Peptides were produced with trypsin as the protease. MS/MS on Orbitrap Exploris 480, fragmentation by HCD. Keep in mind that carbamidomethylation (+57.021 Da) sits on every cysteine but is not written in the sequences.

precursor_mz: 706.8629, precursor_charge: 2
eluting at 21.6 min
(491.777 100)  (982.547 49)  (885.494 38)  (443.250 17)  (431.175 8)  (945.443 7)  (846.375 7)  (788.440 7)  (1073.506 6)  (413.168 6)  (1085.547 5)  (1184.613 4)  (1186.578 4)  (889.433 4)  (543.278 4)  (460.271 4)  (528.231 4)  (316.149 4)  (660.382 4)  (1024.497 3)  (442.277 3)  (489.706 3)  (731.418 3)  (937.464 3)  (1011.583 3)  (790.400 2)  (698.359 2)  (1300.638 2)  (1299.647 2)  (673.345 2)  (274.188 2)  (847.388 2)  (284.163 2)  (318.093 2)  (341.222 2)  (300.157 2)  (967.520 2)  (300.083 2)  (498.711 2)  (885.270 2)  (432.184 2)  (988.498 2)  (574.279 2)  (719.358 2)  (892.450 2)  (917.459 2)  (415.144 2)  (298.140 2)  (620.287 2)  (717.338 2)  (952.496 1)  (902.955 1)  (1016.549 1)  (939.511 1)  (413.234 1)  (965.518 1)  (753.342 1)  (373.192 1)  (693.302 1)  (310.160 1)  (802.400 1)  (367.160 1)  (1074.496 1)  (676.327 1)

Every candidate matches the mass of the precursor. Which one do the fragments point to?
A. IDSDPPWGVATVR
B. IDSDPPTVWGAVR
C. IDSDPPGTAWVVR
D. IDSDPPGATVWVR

The answer is D, IDSDPPGATVWVR. Matches (b and y ions) = 11 for A, 11 for B, 12 for C and 15 for D.

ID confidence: high
Identified fragments: y2 274.19 | y3 460.27 | y5 660.38 | y6 731.42 | y7 788.44 | y8 885.49 | y8 2+ 443.25 | y9 982.55 | y9 2+ 491.78 | y11 1184.61 | y12 1299.65 | b3 316.15 | b4 431.18 | b5 528.23 | b8 753.34 | y9-NH3 965.52 | b3-H2O 298.14 | b4-H2O 413.17 | int(DSD-H2O) 300.08 | int(DSD) 318.09 | int(DPPG) 367.16 | int(DSDP) 415.14